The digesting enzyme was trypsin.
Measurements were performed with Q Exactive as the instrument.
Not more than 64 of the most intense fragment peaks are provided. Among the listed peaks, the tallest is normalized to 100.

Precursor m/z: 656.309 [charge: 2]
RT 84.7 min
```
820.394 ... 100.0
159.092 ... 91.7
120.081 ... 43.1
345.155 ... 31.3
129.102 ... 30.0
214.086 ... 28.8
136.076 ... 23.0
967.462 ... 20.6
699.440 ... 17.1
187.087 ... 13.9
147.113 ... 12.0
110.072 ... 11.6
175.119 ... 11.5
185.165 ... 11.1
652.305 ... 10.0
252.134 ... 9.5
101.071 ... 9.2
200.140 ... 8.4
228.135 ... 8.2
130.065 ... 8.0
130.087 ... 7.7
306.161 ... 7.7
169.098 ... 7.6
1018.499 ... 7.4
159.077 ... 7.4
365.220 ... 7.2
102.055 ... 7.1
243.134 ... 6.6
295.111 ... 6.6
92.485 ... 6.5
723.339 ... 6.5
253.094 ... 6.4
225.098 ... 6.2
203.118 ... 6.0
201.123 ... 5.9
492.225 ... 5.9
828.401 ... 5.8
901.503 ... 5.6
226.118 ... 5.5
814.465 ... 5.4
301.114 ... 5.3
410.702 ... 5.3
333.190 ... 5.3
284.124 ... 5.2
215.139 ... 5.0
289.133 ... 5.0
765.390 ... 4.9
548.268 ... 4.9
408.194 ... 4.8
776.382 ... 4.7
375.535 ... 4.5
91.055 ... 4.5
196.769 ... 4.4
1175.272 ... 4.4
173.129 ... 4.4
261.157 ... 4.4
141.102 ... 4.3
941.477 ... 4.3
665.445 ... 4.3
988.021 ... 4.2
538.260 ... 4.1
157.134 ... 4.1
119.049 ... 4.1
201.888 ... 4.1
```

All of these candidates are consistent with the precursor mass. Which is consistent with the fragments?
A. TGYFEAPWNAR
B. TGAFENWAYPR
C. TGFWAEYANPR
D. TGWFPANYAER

D; TGWFPANYAER. Matched b and y ions: 2 for A, 2 for B, 5 for C and 10 for D.

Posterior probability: 0.99
Assigned peaks: imm. E (102.055); imm. F (120.081); imm. Y (136.076); internal-PA-28 (141.102); b2 (159.077); imm. W (159.092); internal-PA (169.098); y1 (175.119); b3 (345.155); y7^2 (410.702); b4 (492.225); y4 (538.260); y5 (652.305); y6 (723.339); y7 (820.394); y8 (967.462)